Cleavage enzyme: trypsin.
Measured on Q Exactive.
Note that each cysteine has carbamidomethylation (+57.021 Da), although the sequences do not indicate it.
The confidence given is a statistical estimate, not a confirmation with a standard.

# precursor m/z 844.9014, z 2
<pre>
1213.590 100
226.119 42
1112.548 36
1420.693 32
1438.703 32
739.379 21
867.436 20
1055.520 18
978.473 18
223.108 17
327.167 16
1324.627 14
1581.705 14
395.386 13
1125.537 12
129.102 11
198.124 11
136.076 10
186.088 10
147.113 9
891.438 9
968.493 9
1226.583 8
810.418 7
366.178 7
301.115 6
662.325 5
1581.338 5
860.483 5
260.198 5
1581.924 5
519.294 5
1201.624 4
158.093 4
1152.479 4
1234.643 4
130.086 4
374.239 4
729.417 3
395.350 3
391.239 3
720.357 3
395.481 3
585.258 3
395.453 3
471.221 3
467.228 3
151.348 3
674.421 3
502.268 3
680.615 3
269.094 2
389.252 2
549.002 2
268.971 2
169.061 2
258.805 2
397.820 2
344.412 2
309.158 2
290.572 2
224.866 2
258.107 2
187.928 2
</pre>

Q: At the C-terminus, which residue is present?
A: That is lysine (K).

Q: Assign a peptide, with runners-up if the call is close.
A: SYPQTGSTGAGYQMLK, probability 99%

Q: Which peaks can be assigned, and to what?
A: y(1)-H2O 129.102, y(1)-NH3 130.086, imm(Y) 136.076, y(1) 147.113, internal-GAG 186.088, internal-PQ-CO 198.124, a(2) 223.108, internal-PQ 226.119, y(2) 260.198, internal-PQT-H2O 309.158, internal-PQT 327.167, y(3) 391.239, internal-PQTGS 471.221, y(4)-NH3 502.268, y(4) 519.294, y(13)-H2O²⁺ 662.325, y(6) 739.379, y(7) 810.418, y(8) 867.436, y(9) 968.493, y(10) 1055.520, y(11) 1112.548, b(12)-H2O 1152.479, y(12) 1213.590, y(13)-NH3 1324.627, y(14)-H2O 1420.693, y(14) 1438.703

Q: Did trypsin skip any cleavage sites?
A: No, none.